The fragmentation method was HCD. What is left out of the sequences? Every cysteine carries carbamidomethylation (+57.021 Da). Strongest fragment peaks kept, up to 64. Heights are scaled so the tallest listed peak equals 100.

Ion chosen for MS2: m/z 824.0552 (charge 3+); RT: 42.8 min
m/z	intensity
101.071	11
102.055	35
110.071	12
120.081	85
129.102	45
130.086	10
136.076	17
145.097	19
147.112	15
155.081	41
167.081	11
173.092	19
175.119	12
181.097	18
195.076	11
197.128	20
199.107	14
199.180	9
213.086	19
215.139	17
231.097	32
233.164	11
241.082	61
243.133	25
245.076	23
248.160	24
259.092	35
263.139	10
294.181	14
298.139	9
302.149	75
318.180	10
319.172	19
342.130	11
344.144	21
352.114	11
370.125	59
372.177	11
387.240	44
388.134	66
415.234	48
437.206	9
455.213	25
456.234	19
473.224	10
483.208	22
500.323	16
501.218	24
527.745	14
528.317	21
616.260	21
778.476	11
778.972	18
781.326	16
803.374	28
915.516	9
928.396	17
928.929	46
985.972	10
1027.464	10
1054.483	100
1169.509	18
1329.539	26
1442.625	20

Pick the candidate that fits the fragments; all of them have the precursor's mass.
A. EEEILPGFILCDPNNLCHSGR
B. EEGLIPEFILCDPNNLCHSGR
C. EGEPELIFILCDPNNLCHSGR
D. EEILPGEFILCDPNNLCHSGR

Choice A, EEEILPGFILCDPNNLCHSGR.

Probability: 99%
Ions assigned:
1054.483: y9
120.081: immonium F
302.149: y3-NH3
388.134: b3
241.082: b2-H2O
370.125: b3-H2O
415.234: int. LPGF
928.929: y16^2+
155.081: int. PG
102.055: a1
259.092: b2
231.097: a2
1329.539: y11
243.133: int. EI
501.218: b4
483.208: b4-H2O
616.260: y5
528.317: int. PGFIL
1442.625: y12
319.172: y3
456.234: y4
213.086: int. DP
1169.509: y10
215.139: int. EI-CO
527.745: y9^2+
175.119: y1
110.071: immonium H
372.177: int. EEI
318.180: int. GFI
473.224: a4